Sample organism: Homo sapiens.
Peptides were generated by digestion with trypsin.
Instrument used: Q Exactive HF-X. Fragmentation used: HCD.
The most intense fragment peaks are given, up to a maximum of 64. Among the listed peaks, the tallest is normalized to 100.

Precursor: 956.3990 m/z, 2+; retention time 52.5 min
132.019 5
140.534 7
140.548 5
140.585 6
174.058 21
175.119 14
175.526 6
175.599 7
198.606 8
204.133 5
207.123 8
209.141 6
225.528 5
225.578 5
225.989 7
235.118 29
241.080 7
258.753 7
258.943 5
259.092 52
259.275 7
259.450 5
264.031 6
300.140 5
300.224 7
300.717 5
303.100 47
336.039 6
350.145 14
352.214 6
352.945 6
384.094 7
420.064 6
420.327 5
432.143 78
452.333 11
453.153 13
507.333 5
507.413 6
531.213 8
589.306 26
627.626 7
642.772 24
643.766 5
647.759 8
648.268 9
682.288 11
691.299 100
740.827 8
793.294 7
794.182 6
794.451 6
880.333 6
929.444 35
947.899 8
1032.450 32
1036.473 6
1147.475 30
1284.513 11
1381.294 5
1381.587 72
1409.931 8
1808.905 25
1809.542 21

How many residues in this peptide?
18 residues.

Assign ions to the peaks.
175.119 y1, 589.306 y6, 929.444 y10, 1032.450 y11, 1147.475 y12, 642.772 y13++, 1381.587 y14, 691.299 y14++, 740.827 y15++, 174.058 b1, 303.100 b2, 432.143 b3, 531.213 b4, 682.288 y14-H2O++, 207.123 int PH-CO, 235.118 int PH, 241.080 int EE-H2O, 259.092 int EE, 350.145 int PHD, 453.153 int PHDC

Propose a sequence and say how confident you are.
(ac)-MEEVPHDCPGADSAQAGR (0.99)

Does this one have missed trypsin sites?
None.